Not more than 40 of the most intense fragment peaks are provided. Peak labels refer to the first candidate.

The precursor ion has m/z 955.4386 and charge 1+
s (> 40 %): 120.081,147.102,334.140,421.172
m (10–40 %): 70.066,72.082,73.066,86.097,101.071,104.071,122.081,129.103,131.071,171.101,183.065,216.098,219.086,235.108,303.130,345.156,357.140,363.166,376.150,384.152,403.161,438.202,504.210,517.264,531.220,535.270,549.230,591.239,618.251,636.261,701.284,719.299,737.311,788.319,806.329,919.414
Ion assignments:
y5	535.27
b3 +ADF	334.14
b4 +S	421.17
b5 +Q	549.23
b6 +S	636.26
b7 +T	737.31
y5-H2O	517.26
b4-H2O	403.16
b5-H2O	531.22
b6-H2O	618.25
b7-H2O	719.30
b8-H2O	806.33
int SQ	216.10
int FS	235.11
int SQS	303.13
int FSQ-H2O	345.16
int FSQ	363.17
L/I immonium	86.10
Q immonium	101.07
F immonium	120.08
Matches:
1. ADFSQSTSI (firm, 99%)
Modified residues: none; Formula: C40H62N10O17; Calculated monoisotopic mass: 954.4294 Da; Mass error: +2.0 ppm; Share of listed intensity explained: 58%; Backbone bonds with an ion: 5 of 8; Source protein: Fanconi anemia group I protein (FANCI, Q9NVI1); Residues: 727-735

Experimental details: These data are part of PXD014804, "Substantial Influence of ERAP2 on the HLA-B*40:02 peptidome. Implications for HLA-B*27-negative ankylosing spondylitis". Organism(s): Homo sapiens. Sample details: strain: HMy2.C1R transfected with HLA-B*40:02; material: B lymphoblastoid cells; extract: HLA class I-bound peptides (W6/32 immunoaffinity, acid elution). No protease was used to prepare these peptides. Mass spectrometer Q Exactive, fragmentation HCD.